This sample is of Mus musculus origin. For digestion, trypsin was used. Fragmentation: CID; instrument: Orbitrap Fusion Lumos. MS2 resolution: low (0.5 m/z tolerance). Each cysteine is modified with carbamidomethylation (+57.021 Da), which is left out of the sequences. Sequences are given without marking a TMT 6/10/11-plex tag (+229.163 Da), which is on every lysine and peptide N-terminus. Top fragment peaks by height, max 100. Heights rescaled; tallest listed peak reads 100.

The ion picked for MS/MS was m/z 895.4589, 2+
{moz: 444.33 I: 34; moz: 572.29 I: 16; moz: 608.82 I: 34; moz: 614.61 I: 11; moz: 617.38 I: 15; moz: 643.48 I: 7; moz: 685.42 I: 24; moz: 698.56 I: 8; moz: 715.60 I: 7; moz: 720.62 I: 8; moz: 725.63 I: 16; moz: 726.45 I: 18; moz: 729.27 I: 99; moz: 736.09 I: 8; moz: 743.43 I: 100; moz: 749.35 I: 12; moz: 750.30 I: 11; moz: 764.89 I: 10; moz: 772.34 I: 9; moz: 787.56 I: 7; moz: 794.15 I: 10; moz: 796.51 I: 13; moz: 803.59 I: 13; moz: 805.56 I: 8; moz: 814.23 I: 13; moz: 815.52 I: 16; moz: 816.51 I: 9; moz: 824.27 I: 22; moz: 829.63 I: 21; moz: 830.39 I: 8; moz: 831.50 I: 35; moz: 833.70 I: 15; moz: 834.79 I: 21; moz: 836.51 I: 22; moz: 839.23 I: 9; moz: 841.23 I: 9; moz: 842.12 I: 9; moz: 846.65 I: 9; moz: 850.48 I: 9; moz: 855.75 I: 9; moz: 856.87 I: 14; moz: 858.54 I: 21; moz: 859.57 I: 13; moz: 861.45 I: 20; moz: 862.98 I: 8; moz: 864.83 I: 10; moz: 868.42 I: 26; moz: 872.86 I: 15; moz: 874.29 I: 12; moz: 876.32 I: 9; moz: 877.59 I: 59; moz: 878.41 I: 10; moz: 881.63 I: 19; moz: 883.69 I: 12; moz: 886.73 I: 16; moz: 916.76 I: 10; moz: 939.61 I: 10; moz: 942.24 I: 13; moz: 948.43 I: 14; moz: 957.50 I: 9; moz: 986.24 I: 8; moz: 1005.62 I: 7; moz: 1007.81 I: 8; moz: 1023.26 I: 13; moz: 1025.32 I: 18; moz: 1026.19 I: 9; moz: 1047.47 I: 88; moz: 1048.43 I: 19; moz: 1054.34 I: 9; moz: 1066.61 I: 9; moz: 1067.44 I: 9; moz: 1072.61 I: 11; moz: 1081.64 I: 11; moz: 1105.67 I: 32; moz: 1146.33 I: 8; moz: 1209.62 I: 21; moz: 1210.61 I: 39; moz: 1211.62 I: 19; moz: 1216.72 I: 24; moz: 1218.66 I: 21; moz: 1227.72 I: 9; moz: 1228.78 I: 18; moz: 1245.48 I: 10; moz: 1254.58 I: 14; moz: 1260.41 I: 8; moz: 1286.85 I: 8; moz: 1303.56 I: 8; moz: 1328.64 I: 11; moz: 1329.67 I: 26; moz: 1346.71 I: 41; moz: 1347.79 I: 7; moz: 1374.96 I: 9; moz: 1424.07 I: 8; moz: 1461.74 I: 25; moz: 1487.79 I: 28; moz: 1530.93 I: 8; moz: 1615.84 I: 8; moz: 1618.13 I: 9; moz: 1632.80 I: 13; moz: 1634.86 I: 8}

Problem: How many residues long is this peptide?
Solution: 13 residues in total.

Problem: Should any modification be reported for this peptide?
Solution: None.

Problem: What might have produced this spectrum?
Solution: VDQISCDQQALQR (0.99)

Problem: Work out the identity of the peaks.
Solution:
743.43  y6
858.54  y7
1105.67  y9
1218.66  y10
1346.71  y11
1461.74  y12
444.33  b2
572.29  b3
685.42  b4
1047.47  b7
1487.79  b11
1615.84  b12
726.45  y6-NH3
1329.67  y11-NH3
886.73  prec-H2O^2+
859.57  y7 13C
1048.43  b7 13C
1347.79  y11 13C

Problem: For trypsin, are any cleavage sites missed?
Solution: Count: 0.

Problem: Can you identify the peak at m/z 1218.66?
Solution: The m/z 1218.66 peak is y10, meaning the last 10 residues (ISCDQQALQR), charge 1+.

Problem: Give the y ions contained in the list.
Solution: y6, y7, y9, y10, y11 and y12.